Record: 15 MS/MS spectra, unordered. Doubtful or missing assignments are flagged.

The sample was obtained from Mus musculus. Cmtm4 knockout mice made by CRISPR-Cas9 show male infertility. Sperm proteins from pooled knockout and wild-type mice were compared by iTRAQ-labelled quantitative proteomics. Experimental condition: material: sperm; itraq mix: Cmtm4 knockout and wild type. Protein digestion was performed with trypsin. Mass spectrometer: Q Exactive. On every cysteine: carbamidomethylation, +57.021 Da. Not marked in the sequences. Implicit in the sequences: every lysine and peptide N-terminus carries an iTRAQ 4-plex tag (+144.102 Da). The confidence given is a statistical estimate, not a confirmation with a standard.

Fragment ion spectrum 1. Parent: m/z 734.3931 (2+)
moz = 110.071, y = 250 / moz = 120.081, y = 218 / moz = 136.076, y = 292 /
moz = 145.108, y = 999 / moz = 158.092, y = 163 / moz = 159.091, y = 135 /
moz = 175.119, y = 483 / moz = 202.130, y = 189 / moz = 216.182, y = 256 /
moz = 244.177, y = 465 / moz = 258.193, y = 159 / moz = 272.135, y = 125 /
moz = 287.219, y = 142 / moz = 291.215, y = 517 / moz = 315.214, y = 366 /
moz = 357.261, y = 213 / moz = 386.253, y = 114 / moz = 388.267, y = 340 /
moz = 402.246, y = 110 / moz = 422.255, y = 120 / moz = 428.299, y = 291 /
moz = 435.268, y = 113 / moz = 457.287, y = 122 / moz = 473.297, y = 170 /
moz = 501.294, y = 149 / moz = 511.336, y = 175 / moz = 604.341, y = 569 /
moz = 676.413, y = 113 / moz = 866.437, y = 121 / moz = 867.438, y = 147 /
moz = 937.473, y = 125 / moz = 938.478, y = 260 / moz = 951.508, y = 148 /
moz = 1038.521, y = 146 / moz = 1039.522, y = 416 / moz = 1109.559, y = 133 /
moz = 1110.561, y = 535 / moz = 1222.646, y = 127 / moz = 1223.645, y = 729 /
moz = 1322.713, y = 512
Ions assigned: y1+ 175.119; y7+ 951.508; b1+ 202.130; b3+ 402.246; y1-NH3+ 158.092; imm. Y 136.076; whole tag 145.108
What it could be:
- GSLDCLVQIYR [highly likely]
Modified residues: only the fixed ones | Mass error: +2.9 ppm | From protein: Mitochondrial basic amino acids transporter (Slc25a29, Q8BL03) | Location: 133-143 | Taxon: Mus musculus

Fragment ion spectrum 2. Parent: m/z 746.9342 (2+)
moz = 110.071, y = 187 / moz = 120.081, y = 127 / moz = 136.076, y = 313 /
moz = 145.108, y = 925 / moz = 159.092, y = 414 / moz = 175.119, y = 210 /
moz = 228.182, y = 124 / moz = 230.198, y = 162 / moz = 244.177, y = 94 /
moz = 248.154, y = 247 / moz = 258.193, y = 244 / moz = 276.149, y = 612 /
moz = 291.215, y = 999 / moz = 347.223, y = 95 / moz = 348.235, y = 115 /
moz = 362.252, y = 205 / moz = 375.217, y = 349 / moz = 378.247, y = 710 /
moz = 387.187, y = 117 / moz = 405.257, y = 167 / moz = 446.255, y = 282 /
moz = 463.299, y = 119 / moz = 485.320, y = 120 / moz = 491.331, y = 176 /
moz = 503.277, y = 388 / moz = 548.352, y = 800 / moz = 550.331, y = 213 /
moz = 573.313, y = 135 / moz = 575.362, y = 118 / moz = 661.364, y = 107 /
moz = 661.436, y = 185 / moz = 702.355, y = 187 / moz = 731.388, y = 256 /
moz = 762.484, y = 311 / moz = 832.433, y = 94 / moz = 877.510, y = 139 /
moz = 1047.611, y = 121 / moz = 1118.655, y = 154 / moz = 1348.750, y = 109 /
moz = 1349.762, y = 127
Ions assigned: y1+ 291.215; y2+ 378.247; y3+ 491.331; y4+ 548.352; y5+ 661.436; y6+ 762.484; y7+ 877.510; y9+ 1047.611; y10+ 1118.655; b1+ 276.149; b2+ 375.217; b3+ 446.255; b4+ 503.277; b6+ 731.388; b7+ 832.433; a1+ 248.154; a2+ 347.223; internal-GLDT 387.187; whole tag 145.108
What it could be:
- MVAGLDTIGLSK [almost certain]
Modified residues: only the fixed ones | Mass error: -2.4 ppm | From protein: Leucine-rich PPR motif-containing protein, mitochondrial (Lrpprc, Q6PB66) | Location: 1163-1174 | Taxon: Mus musculus

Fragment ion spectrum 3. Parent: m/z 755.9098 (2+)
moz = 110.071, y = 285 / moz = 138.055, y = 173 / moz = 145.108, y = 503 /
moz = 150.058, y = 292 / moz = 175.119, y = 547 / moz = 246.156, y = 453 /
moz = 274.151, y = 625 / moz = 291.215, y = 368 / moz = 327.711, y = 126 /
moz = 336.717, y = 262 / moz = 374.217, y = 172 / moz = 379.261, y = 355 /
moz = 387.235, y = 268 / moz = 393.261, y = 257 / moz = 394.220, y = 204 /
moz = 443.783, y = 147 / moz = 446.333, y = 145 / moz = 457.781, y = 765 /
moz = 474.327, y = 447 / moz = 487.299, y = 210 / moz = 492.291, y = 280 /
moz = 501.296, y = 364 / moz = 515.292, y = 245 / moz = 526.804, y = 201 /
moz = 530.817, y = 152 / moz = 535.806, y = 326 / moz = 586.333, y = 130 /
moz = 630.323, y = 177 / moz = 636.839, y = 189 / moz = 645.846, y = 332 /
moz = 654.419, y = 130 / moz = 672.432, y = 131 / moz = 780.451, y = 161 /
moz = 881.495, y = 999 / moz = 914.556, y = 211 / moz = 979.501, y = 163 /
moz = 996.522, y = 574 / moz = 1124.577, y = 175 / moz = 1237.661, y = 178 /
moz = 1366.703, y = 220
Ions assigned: y1+ 175.119; y7+ 780.451; y8+ 881.495; y10+ 1124.577; y11+ 1237.661; b1+ 274.151; b2+ 387.235; b4+ 630.323; y3-NH3+ 394.220; a1+ 246.156; imm. H 110.071; whole tag 145.108
What it could be:
- ELENTAANLHVR [highly likely]
Modified residues: only the fixed ones | Mass error: +1.9 ppm | From protein: Secretory carrier-associated membrane protein (Scamp2, Q3TU28) | Location: 105-116 | Taxon: Mus musculus

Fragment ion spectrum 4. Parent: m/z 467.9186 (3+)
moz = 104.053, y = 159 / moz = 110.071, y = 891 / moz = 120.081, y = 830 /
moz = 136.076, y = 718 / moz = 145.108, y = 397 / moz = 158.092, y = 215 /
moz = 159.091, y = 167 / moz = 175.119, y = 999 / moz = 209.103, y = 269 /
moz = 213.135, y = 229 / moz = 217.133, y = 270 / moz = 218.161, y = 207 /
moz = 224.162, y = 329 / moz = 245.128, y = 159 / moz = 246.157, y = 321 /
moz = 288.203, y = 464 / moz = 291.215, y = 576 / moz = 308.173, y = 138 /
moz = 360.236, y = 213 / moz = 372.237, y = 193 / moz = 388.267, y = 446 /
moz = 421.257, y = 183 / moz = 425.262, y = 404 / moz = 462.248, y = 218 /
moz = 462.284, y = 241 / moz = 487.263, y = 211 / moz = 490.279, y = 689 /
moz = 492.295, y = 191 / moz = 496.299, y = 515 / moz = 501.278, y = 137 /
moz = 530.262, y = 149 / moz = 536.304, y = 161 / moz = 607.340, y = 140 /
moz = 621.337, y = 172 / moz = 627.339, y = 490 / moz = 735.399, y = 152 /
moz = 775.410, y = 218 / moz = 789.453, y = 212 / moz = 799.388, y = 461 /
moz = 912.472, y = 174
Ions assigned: y1+ 175.119; y2+ 288.203; y3+ 425.262; y3++ 213.135; y4+ 496.299; y5+ 627.339; y7+ 799.388; y8+ 912.472; b1+ 246.157; b3+ 490.279; b6+ 775.410; y1-NH3+ 158.092; a1+ 218.161; a3+ 462.284; precursor-NH3+++ 462.248; internal-AH 209.103; internal-PF-CO 217.133; internal-PF 245.128; internal-PFLGD 530.262; imm. M 104.053; imm. H 110.071; imm. F 120.081; whole tag 145.108
What it could be:
- TPFLGDMAHIR [almost certain]
Modified residues: only the fixed ones | Mass error: -1.2 ppm | From protein: 5'-nucleotidase domain containing 2 (Nt5dc2, A0A2I3BR81) | Location: 543-553 | Taxon: Mus musculus

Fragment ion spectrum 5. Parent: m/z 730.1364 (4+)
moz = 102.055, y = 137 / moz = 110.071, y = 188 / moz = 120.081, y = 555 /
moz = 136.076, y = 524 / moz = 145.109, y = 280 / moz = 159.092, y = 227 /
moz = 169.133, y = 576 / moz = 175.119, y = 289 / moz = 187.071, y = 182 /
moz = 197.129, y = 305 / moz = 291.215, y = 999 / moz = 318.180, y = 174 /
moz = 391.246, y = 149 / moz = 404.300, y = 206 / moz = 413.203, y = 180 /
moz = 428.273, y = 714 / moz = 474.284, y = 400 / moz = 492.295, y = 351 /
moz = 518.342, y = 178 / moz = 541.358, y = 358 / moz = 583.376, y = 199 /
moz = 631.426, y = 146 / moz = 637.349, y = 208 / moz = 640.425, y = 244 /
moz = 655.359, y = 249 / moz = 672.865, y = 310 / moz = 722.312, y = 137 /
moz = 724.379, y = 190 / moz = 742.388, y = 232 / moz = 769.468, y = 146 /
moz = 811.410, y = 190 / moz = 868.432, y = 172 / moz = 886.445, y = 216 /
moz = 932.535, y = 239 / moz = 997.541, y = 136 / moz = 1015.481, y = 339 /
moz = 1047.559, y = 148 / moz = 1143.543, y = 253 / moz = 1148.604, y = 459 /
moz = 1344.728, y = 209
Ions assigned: y1+ 291.215; y2+ 428.273; y3+ 541.358; y4+ 640.425; y5+ 769.468; y6+ 932.535; y7+ 1047.559; y8+ 1148.604; y10+ 1344.728; y10++ 672.865; b2+ 391.246; b3+ 492.295; b4+ 655.359; b5+ 742.388; b7+ 886.445; b8+ 1015.481; b9+ 1143.543; b3-H2O+ 474.284; b4-H2O+ 637.349; b5-H2O+ 724.379; b6-H2O+ 811.410; b7-H2O+ 868.432; internal-PV-CO 169.133; internal-GE 187.071; internal-PV 197.129; internal-LFG 318.180; internal-PVTD 413.203; imm. E 102.055; imm. H 110.071; imm. F 120.081; imm. Y 136.076; whole tag 145.109
What it could be:
- FVTYSSGEQLFGLPVTDYEVLHK [almost certain]
Modified residues: only the fixed ones | Mass error: +0.4 ppm | From protein: Dynein axonemal heavy chain 8 (Dnah8, Q91XQ0) | Location: 1489-1511 | Taxon: Mus musculus

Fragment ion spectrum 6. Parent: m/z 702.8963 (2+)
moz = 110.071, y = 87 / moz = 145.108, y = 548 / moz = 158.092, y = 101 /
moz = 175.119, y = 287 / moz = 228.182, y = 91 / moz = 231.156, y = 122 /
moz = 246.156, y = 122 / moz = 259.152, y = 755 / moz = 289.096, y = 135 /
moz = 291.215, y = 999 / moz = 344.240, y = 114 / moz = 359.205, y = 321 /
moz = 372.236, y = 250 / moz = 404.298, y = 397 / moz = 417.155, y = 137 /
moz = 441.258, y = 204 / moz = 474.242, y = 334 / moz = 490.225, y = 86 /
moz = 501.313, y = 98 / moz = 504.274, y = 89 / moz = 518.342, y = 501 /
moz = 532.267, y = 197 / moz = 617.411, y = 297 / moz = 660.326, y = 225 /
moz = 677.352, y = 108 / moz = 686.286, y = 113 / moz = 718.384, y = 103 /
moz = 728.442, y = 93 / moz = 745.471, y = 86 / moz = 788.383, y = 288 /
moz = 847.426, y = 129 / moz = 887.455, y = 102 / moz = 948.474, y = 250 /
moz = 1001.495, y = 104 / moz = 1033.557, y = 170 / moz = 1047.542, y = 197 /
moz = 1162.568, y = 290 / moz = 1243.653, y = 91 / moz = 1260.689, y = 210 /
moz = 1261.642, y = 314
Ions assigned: y1+ 291.215; y2+ 404.298; y3+ 518.342; y4+ 617.411; y5+ 745.471; y7+ 1033.557; b1+ 259.152; b2+ 372.236; b3+ 532.267; b4+ 660.326; b5+ 788.383; b6+ 887.455; b7+ 1001.495; y3-NH3+ 501.313; y5-NH3+ 728.442; a1+ 231.156; a2+ 344.240; a3+ 504.274; internal-CQ 289.096; internal-CQQ 417.155; whole tag 145.108
What it could be:
- NICQQVNIK [almost certain]
Modified residues: only the fixed ones | Mass error: -1.3 ppm | From protein: Eukaryotic translation initiation factor 3 subunit A (Eif3a, P23116) | Location: 76-84 | Taxon: Mus musculus

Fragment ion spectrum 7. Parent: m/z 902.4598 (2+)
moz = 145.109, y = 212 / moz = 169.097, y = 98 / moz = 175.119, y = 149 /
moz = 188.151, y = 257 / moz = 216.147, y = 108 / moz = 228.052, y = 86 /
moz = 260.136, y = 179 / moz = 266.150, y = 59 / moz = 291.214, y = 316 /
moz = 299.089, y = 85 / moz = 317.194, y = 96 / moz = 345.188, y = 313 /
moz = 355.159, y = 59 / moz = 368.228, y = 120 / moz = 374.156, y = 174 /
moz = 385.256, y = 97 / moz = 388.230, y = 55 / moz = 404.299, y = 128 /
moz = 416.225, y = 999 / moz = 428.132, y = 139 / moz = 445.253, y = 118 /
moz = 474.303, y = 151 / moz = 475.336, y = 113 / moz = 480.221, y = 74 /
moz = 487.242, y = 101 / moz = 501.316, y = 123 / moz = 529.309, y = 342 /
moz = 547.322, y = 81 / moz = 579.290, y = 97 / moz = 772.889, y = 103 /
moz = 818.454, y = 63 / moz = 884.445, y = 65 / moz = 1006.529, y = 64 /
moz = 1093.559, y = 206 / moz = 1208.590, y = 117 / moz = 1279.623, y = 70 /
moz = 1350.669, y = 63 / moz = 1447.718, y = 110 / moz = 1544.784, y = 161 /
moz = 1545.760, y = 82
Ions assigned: y1+ 175.119; y3+ 385.256; y7+ 818.454; y9+ 1006.529; y10+ 1093.559; y11+ 1208.590; y12+ 1279.623; y13+ 1350.669; y14+ 1447.718; y15+ 1544.784; y15++ 772.889; b1+ 260.136; y3-NH3+ 368.228; internal-PPA 266.150; internal-PAAD 355.159; whole tag 145.109
What it could be:
- DPPAADSTSSQAFPLR [highly likely]
Modified residues: only the fixed ones | Mass error: +7.2 ppm | From protein: Gag protein (Q6YIY0) | Location: 201-216 | Taxon: Mus musculus

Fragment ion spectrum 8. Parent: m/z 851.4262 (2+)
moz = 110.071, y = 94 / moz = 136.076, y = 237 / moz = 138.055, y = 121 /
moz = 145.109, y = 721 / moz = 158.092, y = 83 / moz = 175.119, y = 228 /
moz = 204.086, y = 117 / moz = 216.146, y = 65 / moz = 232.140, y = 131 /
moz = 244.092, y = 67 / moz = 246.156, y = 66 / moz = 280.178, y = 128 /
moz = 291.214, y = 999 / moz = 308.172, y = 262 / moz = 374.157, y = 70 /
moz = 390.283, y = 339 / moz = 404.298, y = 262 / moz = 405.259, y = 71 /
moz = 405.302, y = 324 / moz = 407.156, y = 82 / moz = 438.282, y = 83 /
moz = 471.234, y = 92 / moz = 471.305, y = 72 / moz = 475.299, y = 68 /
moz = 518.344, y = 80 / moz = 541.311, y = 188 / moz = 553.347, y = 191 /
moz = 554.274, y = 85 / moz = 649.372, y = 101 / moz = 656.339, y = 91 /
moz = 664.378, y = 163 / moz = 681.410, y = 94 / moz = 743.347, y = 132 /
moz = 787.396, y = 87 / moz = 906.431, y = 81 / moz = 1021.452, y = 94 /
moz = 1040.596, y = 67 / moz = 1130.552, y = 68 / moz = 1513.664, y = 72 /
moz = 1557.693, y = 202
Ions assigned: y1+ 291.214; y2+ 390.283; y3+ 553.347; y4+ 681.410; y8+ 1130.552; b1+ 308.172; b2+ 471.234; b5+ 743.347; y4-NH3+ 664.378; b3-H2O+ 554.274; a1+ 280.178; internal-DQ 244.092; internal-YDQ 407.156; imm. Y 136.076; whole tag 145.109
What it could be:
- YYTGNYDQYVK [highly likely]
Modified residues: only the fixed ones | Mass error: +5.2 ppm | From protein: ATP-binding cassette sub-family F member 2 (Abcf2, Q99LE6) | Location: 310-320 | Taxon: Mus musculus

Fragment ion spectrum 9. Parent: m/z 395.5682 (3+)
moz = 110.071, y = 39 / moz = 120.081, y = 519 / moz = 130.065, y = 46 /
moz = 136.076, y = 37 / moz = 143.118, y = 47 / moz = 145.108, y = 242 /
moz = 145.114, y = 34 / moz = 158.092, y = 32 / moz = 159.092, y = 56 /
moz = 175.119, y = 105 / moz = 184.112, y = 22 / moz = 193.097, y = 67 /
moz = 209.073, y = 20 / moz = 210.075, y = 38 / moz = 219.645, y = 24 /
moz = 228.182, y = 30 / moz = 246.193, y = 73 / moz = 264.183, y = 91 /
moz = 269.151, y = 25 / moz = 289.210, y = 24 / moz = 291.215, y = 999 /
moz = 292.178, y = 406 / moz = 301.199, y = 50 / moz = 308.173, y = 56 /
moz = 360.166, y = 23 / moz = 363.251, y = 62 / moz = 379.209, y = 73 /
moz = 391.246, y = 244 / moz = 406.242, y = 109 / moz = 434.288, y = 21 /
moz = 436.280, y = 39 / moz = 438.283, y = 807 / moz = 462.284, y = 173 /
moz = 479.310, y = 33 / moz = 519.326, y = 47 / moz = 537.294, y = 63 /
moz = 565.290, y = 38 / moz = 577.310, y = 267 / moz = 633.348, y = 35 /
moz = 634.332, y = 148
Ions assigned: y1+ 291.215; y2+ 438.283; y2++ 219.645; b1+ 292.178; b2+ 391.246; b3+ 462.284; b4+ 577.310; b5+ 634.332; a1+ 264.183; a2+ 363.251; a3+ 434.288; imm. F 120.081; whole tag 145.108
What it could be:
- FVADGIFK [almost certain]
Modified residues: only the fixed ones | Mass error: -1.4 ppm | From protein: Small ribosomal subunit protein uS3 (Rps3, P62908) | Location: 11-18 | Taxon: Mus musculus

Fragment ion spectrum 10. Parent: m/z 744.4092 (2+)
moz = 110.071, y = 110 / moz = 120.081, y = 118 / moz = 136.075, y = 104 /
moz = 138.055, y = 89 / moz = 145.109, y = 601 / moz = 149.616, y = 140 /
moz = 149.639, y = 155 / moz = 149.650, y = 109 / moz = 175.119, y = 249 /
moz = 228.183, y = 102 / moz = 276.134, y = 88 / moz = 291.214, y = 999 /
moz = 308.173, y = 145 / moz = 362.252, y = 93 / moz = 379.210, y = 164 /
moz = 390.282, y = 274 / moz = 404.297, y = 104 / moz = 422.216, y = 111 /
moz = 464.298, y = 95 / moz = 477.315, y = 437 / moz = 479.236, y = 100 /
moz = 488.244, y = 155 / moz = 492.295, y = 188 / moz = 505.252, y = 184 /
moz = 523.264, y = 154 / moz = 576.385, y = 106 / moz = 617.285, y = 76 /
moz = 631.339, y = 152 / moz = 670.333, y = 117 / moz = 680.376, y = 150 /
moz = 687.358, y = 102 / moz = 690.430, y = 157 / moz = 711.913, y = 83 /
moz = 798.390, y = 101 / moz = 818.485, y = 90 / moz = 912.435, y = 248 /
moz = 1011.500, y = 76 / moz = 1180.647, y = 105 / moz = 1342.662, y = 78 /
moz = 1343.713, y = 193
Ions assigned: y1+ 291.214; y2+ 390.282; y3+ 477.315; y4+ 576.385; y5+ 690.430; y6+ 818.485; y10+ 1180.647; b1+ 308.173; b3+ 422.216; b4+ 523.264; b5+ 670.333; b6+ 798.390; b7+ 912.435; b8+ 1011.500; b4-H2O+ 505.252; internal-FQ 276.134; imm. F 120.081; imm. Y 136.075; whole tag 145.109
What it could be:
- YGGTFQNVSVK [almost certain]
Modified residues: only the fixed ones | Mass error: +1.0 ppm | From protein: AP-2 complex subunit alpha-2 (Ap2a2, P17427) | Location: 807-817 | Taxon: Mus musculus

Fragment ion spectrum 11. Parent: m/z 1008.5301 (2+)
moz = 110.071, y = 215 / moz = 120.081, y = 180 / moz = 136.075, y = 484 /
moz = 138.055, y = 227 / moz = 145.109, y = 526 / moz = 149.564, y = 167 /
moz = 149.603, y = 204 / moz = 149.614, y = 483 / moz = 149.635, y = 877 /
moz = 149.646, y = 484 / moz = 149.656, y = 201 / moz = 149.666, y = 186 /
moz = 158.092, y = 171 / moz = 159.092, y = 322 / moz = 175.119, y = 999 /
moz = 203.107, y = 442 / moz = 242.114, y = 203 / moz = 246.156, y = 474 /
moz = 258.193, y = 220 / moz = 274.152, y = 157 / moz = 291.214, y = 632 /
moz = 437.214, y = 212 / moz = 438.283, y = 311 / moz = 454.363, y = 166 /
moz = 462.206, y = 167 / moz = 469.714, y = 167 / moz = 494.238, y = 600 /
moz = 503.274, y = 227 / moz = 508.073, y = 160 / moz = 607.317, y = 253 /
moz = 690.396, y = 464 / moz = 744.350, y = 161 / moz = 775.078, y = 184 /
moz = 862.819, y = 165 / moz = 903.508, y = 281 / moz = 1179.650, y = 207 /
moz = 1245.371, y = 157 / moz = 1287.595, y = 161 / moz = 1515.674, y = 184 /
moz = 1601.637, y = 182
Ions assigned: y1+ 175.119; y8+ 903.508; y10+ 1179.650; b1+ 274.152; b2+ 437.214; b3+ 494.238; b4+ 607.317; y1-NH3+ 158.092; a1+ 246.156; imm. Y 136.075; whole tag 145.109
What it could be:
- EYGLETYLGPLQVAYR [highly likely]
Modified residues: only the fixed ones | Mass error: -1.5 ppm | From protein: Ribosome-releasing factor 2, mitochondrial (Gfm2, Q8R2Q4) | Location: 549-564 | Taxon: Mus musculus

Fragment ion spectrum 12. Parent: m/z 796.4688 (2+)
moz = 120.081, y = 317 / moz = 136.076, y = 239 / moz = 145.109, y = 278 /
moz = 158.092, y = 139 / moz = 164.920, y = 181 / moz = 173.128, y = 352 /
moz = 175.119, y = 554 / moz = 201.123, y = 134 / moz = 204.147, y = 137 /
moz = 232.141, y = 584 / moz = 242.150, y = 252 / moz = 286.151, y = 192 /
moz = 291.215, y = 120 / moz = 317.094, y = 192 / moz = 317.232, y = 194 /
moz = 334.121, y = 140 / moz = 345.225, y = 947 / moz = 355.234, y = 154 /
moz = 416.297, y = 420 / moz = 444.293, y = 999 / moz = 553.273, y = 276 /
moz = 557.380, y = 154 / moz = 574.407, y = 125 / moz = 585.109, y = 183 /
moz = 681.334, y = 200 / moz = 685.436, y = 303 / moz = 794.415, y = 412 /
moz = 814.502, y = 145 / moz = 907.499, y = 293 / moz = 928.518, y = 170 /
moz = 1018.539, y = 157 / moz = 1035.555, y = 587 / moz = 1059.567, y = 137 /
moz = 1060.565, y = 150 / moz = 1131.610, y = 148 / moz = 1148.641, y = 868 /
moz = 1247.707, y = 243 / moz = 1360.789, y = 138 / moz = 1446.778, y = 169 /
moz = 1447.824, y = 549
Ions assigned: y1+ 175.119; y4+ 553.273; y5+ 681.334; y6+ 794.415; y7+ 907.499; y8+ 1035.555; y9+ 1148.641; y10+ 1247.707; y11+ 1360.789; b1+ 232.141; b2+ 345.225; b3+ 444.293; b4+ 557.380; b5+ 685.436; y1-NH3+ 158.092; y2-NH3+ 286.151; y8-NH3+ 1018.539; y9-NH3+ 1131.610; a1+ 204.147; a2+ 317.232; a3+ 416.297; internal-LQ 242.150; internal-LQL 355.234; imm. Y 136.076; whole tag 145.109
What it could be:
- SLVLQLIQSYQR [almost certain]
Modified residues: only the fixed ones | Mass error: +1.0 ppm | From protein: Sentrin-specific protease 3 (Senp3, Q9EP97) | Location: 352-363 | Taxon: Mus musculus

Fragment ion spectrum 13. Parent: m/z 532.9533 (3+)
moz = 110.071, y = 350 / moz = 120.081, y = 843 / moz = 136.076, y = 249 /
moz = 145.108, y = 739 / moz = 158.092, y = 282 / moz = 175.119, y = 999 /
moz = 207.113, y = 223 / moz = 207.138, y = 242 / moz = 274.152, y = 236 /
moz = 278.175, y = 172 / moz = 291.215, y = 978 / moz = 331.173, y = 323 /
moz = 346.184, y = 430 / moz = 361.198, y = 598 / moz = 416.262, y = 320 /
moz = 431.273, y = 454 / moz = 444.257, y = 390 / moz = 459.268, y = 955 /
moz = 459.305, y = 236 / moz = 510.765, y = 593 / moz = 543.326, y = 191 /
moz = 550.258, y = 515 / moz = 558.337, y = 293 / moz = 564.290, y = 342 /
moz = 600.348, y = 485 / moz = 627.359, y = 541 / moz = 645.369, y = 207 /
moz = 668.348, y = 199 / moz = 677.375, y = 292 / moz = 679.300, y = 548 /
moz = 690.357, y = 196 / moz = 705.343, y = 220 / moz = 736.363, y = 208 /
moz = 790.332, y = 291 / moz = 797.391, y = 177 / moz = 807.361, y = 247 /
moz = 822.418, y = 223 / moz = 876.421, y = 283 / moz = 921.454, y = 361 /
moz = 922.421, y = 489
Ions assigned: y1+ 175.119; y5+ 668.348; y6+ 797.391; b1+ 274.152; b2+ 331.173; b3+ 444.257; b4+ 543.326; b5+ 600.348; y1-NH3+ 158.092; a3+ 416.262; imm. H 110.071; whole tag 145.108
What it could be:
- EGIVGVTEEQVHR [almost certain]
Modified residues: only the fixed ones | Mass error: -0.5 ppm

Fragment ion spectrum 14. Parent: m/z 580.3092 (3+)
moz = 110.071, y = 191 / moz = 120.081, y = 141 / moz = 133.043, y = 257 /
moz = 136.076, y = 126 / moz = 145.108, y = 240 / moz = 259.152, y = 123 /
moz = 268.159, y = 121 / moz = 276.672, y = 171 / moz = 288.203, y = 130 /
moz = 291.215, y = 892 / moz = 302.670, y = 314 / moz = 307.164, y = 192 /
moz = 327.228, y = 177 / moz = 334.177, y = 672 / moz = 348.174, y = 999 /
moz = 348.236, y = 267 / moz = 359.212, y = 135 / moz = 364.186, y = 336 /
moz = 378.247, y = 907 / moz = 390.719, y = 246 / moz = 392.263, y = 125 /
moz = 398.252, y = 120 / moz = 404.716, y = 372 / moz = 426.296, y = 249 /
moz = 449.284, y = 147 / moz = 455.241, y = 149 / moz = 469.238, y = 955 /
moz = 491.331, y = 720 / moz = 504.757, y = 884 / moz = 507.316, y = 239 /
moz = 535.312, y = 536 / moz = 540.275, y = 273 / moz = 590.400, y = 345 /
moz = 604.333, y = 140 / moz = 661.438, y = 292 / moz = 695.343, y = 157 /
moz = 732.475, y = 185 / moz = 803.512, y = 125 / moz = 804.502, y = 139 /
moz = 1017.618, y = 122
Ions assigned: y1+ 291.215; y2+ 392.263; b4++ 307.164; b5++ 364.186; imm. H 110.071; imm. F 120.081; imm. Y 136.076; whole tag 145.108
What it could be:
- AYPHNLMTFQTK [more likely than not]

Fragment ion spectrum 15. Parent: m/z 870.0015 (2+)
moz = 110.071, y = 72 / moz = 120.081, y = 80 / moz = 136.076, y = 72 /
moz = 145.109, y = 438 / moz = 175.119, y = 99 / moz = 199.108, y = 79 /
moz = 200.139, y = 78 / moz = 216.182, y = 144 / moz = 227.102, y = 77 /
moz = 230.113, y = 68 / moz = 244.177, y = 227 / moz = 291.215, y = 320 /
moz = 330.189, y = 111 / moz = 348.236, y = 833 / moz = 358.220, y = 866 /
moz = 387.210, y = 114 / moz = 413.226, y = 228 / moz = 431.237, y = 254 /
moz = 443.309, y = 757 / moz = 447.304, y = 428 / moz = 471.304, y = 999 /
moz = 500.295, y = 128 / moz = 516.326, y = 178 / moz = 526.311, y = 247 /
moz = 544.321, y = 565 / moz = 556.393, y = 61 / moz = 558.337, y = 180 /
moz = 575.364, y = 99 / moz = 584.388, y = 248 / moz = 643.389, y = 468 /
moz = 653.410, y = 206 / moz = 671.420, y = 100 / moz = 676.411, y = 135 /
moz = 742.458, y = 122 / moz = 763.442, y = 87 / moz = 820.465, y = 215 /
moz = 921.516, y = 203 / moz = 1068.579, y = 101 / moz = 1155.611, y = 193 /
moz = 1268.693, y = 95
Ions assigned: y1+ 291.215; y2+ 348.236; y3+ 447.304; y4+ 575.364; y5+ 676.411; y6+ 763.442; y7+ 820.465; y8+ 921.516; y9+ 1068.579; y10+ 1155.611; y11+ 1268.693; b1+ 244.177; b2+ 358.220; b3+ 471.304; b4+ 584.388; b5+ 671.420; y4-NH3+ 558.337; b5-H2O+ 653.410; a1+ 216.182; a3+ 443.309; a4+ 556.393; internal-TQ 230.113; imm. F 120.081; whole tag 145.109
What it could be:
- VNLLSFTGSTQVGK [almost certain]
Modified residues: only the fixed ones | Mass error: +0.9 ppm | From protein: Alpha-aminoadipic semialdehyde dehydrogenase (Aldh7a1, Q9DBF1) | Location: 267-280 | Taxon: Mus musculus